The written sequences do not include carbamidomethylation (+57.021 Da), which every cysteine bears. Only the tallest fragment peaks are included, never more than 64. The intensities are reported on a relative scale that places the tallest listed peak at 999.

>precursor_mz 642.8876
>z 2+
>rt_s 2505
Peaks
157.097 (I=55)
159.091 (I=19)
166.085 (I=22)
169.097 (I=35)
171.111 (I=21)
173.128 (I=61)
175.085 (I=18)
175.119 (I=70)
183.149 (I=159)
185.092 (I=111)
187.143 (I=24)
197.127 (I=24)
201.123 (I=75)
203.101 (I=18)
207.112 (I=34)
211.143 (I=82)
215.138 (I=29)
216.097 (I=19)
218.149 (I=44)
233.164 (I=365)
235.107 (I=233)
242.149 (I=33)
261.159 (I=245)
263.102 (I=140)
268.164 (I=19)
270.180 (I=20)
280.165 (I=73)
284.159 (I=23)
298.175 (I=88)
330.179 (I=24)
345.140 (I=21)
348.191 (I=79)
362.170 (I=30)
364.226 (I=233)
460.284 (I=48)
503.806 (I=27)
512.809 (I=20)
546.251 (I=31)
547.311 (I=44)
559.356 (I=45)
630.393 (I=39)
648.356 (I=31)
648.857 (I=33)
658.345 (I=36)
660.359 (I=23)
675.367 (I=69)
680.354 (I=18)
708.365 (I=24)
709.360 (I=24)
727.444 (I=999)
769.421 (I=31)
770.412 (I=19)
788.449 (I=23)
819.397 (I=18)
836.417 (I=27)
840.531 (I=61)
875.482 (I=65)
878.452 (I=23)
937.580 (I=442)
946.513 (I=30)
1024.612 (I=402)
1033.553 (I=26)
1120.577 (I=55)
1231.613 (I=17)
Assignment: FLSPIPAVALTR (0.99)
Elemental formula: C61H101N15O15; Theoretical neutral mass: 1283.7602 Da; Precursor error: +0.4 ppm; Share of listed intensity explained: 75%; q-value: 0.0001; Neutral mass: 1283.761 Da; Order not fixed by the main ion series: F1-L2, A9-T11
Peak assignments: {"internal SP-28": 157.097, "internal PA": 169.097, "internal AV": 171.111, "internal LS-28": 173.128, "y1": 175.119, "internal PI-28": 183.149, "internal SP": 185.092, "internal LT-28": 187.143, "internal LT-18": 197.127, "internal LS": 201.123, "internal PI": 211.143, "internal LT": 215.138, "a2": 233.164, "internal AVA": 242.149, "b2": 261.159, "internal PAV": 268.164, "internal LSP-18": 280.165, "internal LSP": 298.175, "b3-18": 330.179, "b3": 348.191, "y7^2": 364.226, "y4": 460.284, "y10-18^2": 503.806, "y10^2": 512.809, "y5": 559.356, "y6": 630.393, "y7": 727.444, "y8": 840.531, "y9": 937.580, "y10": 1024.612}

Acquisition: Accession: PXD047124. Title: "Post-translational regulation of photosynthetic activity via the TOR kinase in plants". Sampled organism(s): Nicotiana benthamiana. Sample conditions: material: leaf; treatment: biotin labelling; time: 2 h; extract: streptavidin enrichment of biotinylated proteins. The enzyme used for digestion was trypsin. Fragmentation was carried out by HCD, with Q Exactive as the instrument.